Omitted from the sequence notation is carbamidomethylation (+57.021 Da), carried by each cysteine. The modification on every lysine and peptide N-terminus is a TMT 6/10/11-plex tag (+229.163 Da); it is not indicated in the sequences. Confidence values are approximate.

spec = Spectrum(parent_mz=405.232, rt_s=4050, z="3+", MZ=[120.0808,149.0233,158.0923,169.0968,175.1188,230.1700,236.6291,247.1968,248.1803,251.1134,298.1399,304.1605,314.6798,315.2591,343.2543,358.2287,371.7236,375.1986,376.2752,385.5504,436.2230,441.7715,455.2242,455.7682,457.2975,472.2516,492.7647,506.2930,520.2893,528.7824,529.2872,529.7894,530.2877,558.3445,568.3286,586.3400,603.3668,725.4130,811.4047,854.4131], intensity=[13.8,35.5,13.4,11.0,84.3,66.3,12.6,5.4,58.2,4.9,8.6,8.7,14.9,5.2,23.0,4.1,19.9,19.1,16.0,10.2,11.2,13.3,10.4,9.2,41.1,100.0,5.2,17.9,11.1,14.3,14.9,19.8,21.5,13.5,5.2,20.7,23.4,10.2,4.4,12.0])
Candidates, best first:
  LNERPAER | 99%
Modifications: only the fixed ones | Chemical formula: C48[13C]4H89N16[15N]O16 | Calculated monoisotopic mass: 1212.6778 Da | Share of listed intensity explained: 65% | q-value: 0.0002 | Protein: RNA cytidine acetyltransferase (NAT10, Q9H0A0) | Organism: Homo sapiens
Peak labels:
  158.09 y1-NH3
  169.10 int(PA)
  175.12 y1
  230.17 tag ion
  236.63 y4^2
  298.14 int(PAE)
  304.16 y2
  314.68 y5^2
  315.26 a1
  343.25 b1
  371.72 b4^2
  375.20 y3
  436.22 y7^2
  455.22 y4-NH3
  455.77 b6^2
  457.30 b2
  472.25 y4
  520.29 b7^2
  558.34 a3
  568.33 b3-H2O
  586.34 b3
  725.41 b4-NH3
  854.41 y7-NH3

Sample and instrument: The sample was prepared from Homo sapiens. Sample conditions: material: lung tissue; clinical group: never-smoker lung adenocarcinoma without EGFR or ALK alteration; extract: tryptic peptides, high-pH reversed-phase fraction, global proteome; fraction: 4. Cleavage enzyme: trypsin. Fragment spectra were generated by HCD and measured on Q Exactive.